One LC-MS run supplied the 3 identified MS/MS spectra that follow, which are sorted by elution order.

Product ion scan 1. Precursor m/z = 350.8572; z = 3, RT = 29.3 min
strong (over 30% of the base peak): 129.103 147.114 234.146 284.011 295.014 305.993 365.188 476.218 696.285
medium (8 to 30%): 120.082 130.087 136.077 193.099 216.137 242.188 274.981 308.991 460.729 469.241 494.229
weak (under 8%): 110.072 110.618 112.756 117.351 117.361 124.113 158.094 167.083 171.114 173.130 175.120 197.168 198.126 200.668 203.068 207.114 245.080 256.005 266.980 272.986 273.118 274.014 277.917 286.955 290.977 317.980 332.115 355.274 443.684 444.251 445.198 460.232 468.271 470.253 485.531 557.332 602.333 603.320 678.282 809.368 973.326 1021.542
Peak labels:
y1+: 147.114
y2+: 234.146
y3+: 365.188
y4+: 494.229
y6+: 696.285
y7+: 809.368
y8++: 469.241
b2+: 242.188
b3+: 355.274
b5+: 557.332
y1-H2O+: 129.103
y1-NH3+: 130.087
y2-H2O+: 216.137
y4-H2O+: 476.218
y6-H2O+: 678.282
y8-H2O++: 460.232
y8-NH3++: 460.729
KISD internal: 444.251
ISDE internal: 445.198
Potential peptides: {"LKISDEMSK": "99%"}

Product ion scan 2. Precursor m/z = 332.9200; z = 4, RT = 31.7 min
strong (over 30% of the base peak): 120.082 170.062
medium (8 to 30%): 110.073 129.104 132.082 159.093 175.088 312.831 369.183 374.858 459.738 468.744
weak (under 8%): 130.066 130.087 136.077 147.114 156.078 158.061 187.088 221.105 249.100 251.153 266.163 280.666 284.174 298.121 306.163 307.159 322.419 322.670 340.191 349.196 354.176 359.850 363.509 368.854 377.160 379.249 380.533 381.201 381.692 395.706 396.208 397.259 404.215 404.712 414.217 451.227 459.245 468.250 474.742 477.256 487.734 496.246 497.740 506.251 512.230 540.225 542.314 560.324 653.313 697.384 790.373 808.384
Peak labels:
y1+: 147.114
y2+: 284.174
y3+: 397.259
y4+: 560.324
y4++: 280.666
y5+: 697.384
y5++: 349.196
y7++: 477.256
y8+++: 380.533
y1-H2O+: 129.104
y1-NH3+: 130.087
y2-H2O+: 266.163
y3-H2O+: 379.249
y4-H2O+: 542.314
y6-NH3++: 404.712
y7-NH3++: 468.744
LH internal: 251.153
HYL internal: 414.217
imm(H): 110.073
imm(F): 120.082
imm(Y): 136.077
imm(W): 159.093
Potential peptides: {"[Acetyl]-FWQQHYLHK": "99%"}

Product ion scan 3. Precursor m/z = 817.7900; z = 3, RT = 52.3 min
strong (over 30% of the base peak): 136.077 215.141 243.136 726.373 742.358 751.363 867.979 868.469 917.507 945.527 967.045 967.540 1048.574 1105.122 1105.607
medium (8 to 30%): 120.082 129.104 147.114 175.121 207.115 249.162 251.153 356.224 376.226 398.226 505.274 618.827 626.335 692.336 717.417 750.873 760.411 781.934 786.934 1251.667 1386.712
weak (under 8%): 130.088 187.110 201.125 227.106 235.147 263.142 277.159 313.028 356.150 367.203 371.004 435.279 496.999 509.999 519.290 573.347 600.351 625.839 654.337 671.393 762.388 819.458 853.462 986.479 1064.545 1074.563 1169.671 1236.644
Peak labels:
y1+: 147.114
y3+: 367.203
y6+: 654.337
y14++: 781.934
y16++: 867.979
y17++: 917.507
y18++: 967.045
y19++: 1048.574
y20++: 1105.122
b2+: 243.136
b3+: 356.224
b4+: 519.290
b6+: 717.417
y1-H2O+: 129.104
y1-NH3+: 130.088
y2-NH3+: 187.110
b5-H2O+: 600.351
a2+: 215.141
VT internal: 201.125
YV-CO internal: 235.147
IY-CO internal: 249.162
YV internal: 263.142
IY internal: 277.159
IYV internal: 376.226
EIYV internal: 505.274
imm(Y): 136.077
y18++ iso1: 967.540
Potential peptides: {"LEIYVVTAEGLRPVKEVGMYGK": "90%"}

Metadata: The sample was sourced from Homo sapiens. Proteolysis was carried out with trypsin. Fragmentation used: HCD.